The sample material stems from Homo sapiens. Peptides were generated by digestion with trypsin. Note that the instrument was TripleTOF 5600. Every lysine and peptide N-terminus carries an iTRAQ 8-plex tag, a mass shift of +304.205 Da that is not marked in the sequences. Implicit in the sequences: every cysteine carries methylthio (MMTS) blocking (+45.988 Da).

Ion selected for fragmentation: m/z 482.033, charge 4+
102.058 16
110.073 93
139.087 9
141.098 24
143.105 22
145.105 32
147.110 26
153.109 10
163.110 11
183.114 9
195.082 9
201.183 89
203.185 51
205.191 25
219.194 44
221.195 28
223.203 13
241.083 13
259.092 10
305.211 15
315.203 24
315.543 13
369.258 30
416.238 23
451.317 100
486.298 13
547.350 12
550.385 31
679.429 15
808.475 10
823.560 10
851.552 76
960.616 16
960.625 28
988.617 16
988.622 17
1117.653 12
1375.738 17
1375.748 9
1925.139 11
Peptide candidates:
* KNHEEEVK (0.99)
Explained intensity: 49% | Cleavages seen: 7 of 7 | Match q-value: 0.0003 | Protein: Keratin, type I cytoskeletal 18 (KRT18, P05783) | Organism: Homo sapiens | Neutral mass: 1924.103 Da | Order taken from the database: none
Fragment annotation:
102.058 16 ?
110.073 93 Imm-H
139.087 9 ?
141.098 24 ?
143.105 22 ?
145.105 32 ?
147.110 26 ?
153.109 10 ?
163.110 11 ?
183.114 9 ?
195.082 9 ?
201.183 89 ?
203.185 51 ?
205.191 25 ?
219.194 44 ?
221.195 28 ?
223.203 13 ?
241.083 13 int EE-H2O
259.092 10 int EE
305.211 15 cleaved tag
315.203 24 ?
315.543 13 ?
369.258 30 b1++
416.238 23 b5+++
451.317 100 y1
486.298 13 b3-NH3++
547.350 12 ?
550.385 31 y2
679.429 15 y3
808.475 10 y4
823.560 10 a2
851.552 76 b2
960.616 16 a3
960.625 28 ?
988.617 16 b3
988.622 17 ?
1117.653 12 b4
1375.738 17 b6
1375.748 9 ?
1925.139 11 ?